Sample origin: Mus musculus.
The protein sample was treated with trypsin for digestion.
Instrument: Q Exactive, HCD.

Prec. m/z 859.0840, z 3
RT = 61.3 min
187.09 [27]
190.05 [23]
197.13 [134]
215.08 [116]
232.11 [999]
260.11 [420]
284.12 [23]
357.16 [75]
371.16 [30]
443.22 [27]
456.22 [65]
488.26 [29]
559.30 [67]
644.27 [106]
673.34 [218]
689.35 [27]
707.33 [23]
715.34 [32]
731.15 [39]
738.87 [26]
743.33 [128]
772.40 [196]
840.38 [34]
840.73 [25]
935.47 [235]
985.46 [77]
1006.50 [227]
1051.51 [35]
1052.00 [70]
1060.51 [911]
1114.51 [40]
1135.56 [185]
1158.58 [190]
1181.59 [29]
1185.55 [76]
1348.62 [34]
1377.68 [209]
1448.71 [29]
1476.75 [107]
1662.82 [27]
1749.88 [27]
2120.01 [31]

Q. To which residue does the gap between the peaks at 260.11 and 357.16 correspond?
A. The separation is 97.05, consistent with proline (P) at residue mass 97.05.

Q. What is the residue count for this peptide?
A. The peptide is 22 residues long.

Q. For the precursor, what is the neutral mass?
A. 2574.230 Da, which is the difference m/z − 1.00728 multiplied by 3.

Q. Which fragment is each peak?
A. 197.13 internal VP; 232.11 a2+; 260.11 b2+; 284.12 internal PGE; 357.16 b3+; 371.16 internal PGES; 443.22 internal K(+114.04)EA; 456.22 b4+; 488.26 y4+; 559.30 y5+; 644.27 internal PGESSW; 673.34 y6+; 689.35 y11++; 738.87 y12++; 772.40 y7+; 935.47 y8+; 1006.50 y9+; 1051.51 y18-H2O++; 1052.00 y18-NH3++; 1060.51 y18++; 1135.56 y10+; 1158.58 y20++; 1377.68 y11+; 1476.75 y12+; 1662.82 y13+; 1749.88 y14+; 2120.01 y18+

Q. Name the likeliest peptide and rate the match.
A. C(+57.02)VPVPGESSWVK(+114.04)EAYVNANQAR
Est. probability: 99%
Also possible: none

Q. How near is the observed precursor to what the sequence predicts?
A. With a calculated m/z of 859.0834, the error comes to +0.6 ppm.

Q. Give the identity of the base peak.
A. m/z 232.11: a2+, the first 2 residues (CV), charge 1+, minus CO.

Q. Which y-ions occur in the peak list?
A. y4, y5, y6, y7, y8, y9, y10, y11, y12, y13, y14, y18 and y20.